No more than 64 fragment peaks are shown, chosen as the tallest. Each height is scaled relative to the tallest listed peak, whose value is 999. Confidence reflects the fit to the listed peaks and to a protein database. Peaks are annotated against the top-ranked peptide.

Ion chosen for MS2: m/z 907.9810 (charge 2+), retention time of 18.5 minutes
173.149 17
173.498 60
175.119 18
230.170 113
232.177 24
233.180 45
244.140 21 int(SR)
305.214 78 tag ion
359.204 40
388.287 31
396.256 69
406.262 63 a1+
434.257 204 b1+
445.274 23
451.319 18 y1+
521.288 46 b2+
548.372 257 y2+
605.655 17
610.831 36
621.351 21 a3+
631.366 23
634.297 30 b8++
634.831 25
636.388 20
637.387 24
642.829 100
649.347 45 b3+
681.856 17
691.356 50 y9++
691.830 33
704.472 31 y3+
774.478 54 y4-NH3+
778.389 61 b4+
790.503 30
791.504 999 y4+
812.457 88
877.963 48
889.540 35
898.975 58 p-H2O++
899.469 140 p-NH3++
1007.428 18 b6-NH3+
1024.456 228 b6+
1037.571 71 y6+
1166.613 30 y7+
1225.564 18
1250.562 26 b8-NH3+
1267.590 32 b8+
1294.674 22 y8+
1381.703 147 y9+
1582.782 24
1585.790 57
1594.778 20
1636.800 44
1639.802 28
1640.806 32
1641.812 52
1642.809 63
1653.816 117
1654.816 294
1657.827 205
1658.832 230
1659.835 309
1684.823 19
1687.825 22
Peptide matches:
* [+304.2071]-ESQEMDSRPK[+304.2071] (99%)
Mods: a TMTpro tag on the N-terminus and a TMTpro tag on K10; Elemental formula: C63[13C]14H129N17[15N]4O26S; Calculated mass: 1813.9489 Da; Backbone bonds with an ion: 8 of 9; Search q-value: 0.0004; From protein: Adaptin ear-binding coat-associated protein 1 (Necap1, P69682); Location: 139-148; Neutral mass: 1813.947 Da

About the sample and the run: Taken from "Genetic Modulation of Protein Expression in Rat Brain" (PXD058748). The specimen is from Rattus norvegicus. Recorded for this sample: material: whole brain. Proteins were subjected to digestion with trypsin. MS2 spectra: HCD, acquired on Orbitrap Fusion.